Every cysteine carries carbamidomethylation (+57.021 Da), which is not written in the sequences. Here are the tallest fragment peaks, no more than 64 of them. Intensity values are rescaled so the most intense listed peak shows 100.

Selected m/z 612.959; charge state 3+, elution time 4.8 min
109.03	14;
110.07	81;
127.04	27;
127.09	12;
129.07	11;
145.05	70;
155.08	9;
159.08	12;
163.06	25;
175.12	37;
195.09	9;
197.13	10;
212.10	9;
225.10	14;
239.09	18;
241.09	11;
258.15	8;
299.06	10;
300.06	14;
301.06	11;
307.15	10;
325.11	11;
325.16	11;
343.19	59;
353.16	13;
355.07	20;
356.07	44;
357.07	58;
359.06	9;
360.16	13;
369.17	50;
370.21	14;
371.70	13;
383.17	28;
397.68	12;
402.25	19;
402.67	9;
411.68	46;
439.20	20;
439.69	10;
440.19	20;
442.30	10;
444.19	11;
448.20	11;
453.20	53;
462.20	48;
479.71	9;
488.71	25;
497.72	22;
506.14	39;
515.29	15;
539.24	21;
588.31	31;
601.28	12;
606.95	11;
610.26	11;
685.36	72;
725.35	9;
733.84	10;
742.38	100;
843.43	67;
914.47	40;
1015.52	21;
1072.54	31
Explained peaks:
110.07	imm H
127.09	internal GP-CO
129.07	b2
155.08	internal GP
159.08	internal GT
175.12	y1
195.09	internal HG
212.10	internal GPG
225.10	internal SH
325.16	a4
343.19	y6++
353.16	b4
371.70	y7++
383.17	b8++
402.25	y3
402.67	b9-H2O++
411.68	b9++
453.20	b10-H2O++
462.20	b10++
488.71	b11-H2O++
497.72	b11++
539.24	b12-H2O++
588.31	y5
606.95	precursor-H2O+++
610.26	b7-H2O
685.36	y6
742.38	y7
843.43	y8
914.47	y9
1015.52	y10
1072.54	y11
Match: AGSHTSSHGTATGPGEQVR (prob. 0.99)
Calculated mass: 1835.8511 Da | Share of listed intensity explained: 60% | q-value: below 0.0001 | Taxon: Chlamydomonas reinhardtii | Precursor neutral mass: 1835.855 Da

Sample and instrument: Sample origin: Chlamydomonas reinhardtii. Sample details: strain: 21gr (CC-1690, mt+); genotype: wild type; material: cilia. Protease used: trypsin. Tandem mass spectra were obtained on Q Exactive HF by means of HCD fragmentation.